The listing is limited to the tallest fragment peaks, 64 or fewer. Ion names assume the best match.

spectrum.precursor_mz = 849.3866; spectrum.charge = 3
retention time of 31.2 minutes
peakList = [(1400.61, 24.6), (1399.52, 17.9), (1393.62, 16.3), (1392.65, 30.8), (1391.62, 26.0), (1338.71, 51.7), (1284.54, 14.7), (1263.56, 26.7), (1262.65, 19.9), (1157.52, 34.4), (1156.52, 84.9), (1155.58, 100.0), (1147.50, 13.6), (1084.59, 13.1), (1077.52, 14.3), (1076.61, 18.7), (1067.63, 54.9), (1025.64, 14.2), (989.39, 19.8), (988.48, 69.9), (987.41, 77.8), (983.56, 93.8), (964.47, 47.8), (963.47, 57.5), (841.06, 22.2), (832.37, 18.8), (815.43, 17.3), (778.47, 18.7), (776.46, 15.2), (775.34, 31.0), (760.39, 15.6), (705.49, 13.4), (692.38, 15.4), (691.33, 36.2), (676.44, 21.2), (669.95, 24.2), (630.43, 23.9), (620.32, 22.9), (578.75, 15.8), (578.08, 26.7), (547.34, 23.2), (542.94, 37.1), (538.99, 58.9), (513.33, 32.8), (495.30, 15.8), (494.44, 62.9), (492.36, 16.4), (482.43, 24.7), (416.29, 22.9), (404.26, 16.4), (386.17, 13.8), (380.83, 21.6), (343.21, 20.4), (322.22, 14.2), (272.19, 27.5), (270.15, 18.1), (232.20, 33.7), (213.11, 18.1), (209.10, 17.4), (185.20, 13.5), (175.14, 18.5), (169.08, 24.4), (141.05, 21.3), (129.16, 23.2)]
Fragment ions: y1 at 175.14, y2 at 232.20, y5 at 547.34, y6 at 676.44, y7 at 775.34, y9 at 987.41, y9^2 at 494.44, y11 at 1155.58, y12 at 1284.54, y13 at 1399.52, b6 at 620.32, b7 at 691.33, b8 at 778.47, b10 at 963.47, b10^2 at 482.43, b11 at 1076.61, b11^2 at 538.99, b12 at 1147.50, b13 at 1262.65, b14 at 1391.62, b8-H2O at 760.39, b9-NH3 at 832.37, a1 at 129.16, b7 13C at 692.38, y7 13C at 776.46, b11 13C at 1077.52, y11 13C at 1156.52
Possible sequences: {"RSSSAMASANLADEPAPDVEAEDGR": "very high, 99%"}
Chemical formula: C101H164N32O43S
Intensity explained: 47%
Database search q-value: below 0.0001
Source protein: Caskin-1 (Caskin1, Q6P9K8)
Position in protein: 954-978
Protein's organism: Mus musculus
Neutral mass: 2545.138 Da
Order not fixed by the main ion series: R1-M6, A9-N10, P15-A16, P17-D18, A21-D23

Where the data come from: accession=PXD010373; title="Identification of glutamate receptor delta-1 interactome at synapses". The sample was sourced from Mus musculus. Conditions of this sample: strain: Swiss; material: brain synaptic membrane fraction; time: postnatal day 15; extract: immunoprecipitation, on-bead tryptic digest. Proteins were cut into peptides with trypsin. Fragment spectra were generated by HCD and measured on Orbitrap Fusion Lumos. Fragments were measured at unit resolution, so match them within 0.5 m/z.